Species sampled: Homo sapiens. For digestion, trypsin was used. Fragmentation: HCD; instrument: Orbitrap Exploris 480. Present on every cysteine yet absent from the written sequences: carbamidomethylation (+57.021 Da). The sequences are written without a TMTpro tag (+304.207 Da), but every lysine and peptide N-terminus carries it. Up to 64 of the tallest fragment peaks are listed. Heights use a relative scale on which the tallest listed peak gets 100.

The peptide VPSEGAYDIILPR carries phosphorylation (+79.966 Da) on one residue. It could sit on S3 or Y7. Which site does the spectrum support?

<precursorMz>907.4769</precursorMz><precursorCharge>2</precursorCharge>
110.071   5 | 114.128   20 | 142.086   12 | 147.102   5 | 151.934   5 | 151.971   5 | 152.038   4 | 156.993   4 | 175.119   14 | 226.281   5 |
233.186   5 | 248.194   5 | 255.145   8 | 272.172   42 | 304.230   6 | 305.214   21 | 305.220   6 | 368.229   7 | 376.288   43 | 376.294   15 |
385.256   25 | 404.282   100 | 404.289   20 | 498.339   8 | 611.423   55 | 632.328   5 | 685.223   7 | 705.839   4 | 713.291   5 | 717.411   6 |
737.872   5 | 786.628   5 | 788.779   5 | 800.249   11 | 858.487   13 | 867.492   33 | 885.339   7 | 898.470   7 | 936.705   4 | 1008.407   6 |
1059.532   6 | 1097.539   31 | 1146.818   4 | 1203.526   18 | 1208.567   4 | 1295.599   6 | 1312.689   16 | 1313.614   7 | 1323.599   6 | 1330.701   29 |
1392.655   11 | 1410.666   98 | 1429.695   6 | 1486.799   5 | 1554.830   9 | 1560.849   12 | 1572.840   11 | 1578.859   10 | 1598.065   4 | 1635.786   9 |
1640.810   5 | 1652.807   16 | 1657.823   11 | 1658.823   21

Ion evidence (b4 at 717.411 and y9 at 1097.539) fits Y7, not S3. The peptide is VPSEGAY[+79.9663]DIILPR, with the modification on Y7.

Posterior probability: 99%
Assigned peaks:
175.119 y1
255.145 y2-17
272.172 y2
305.214 intact tag
368.229 y3-17
376.288 a1
385.256 y3
404.282 b1
498.339 y4
611.423 y5
685.223 internal-PSEGAY[+79.9663]
705.839 y12^2
717.411 b4
858.487 precursor-98^2
898.470 precursor-18^2
1097.539 y9
1203.526 b8
1208.567 y10-18
1295.599 y11-18
1313.614 y11
1392.655 y12-18
1410.666 y12
1429.695 b10